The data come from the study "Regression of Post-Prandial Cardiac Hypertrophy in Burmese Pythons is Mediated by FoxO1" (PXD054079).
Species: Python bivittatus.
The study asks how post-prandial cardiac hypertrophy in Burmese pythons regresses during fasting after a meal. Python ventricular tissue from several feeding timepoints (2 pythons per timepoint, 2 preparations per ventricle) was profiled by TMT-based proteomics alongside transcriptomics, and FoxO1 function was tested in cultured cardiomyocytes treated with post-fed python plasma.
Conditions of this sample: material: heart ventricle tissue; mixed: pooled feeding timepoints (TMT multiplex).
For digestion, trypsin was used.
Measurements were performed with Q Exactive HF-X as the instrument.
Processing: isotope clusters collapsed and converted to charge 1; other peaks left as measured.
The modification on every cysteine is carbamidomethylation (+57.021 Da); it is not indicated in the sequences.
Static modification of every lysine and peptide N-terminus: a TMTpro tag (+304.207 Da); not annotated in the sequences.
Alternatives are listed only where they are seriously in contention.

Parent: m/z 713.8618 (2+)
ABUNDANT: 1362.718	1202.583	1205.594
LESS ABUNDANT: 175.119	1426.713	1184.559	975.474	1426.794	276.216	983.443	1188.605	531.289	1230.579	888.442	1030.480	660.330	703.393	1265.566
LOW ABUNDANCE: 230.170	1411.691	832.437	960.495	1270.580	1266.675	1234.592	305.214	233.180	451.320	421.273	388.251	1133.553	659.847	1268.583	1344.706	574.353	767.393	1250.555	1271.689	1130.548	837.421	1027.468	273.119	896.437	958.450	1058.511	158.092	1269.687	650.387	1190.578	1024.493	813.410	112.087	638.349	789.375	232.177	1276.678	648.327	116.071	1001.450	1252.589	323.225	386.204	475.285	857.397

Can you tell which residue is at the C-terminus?
R, arginine.

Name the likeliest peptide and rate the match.
M(+15.99)SVEEQIDR
Reliability: 99%

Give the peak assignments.
y1 175.119; y4 531.289; y5 660.330; y6 789.375; y7 888.442; y8 975.474; b3 638.349; b4 767.393; b5 896.437; b6 1024.493; y1-NH3 158.092; y2-NH3 273.119; y3-NH3 386.204; y8-NH3 958.450; b2-CH4SO 475.285; b3-CH4SO 574.353; b4-CH4SO 703.393; b5-CH4SO 832.437; b6-CH4SO 960.495; b8-CH4SO 1188.605; b8-H2O 1234.592; p 1426.713; imm. R-NH3 112.087; tag ion 305.214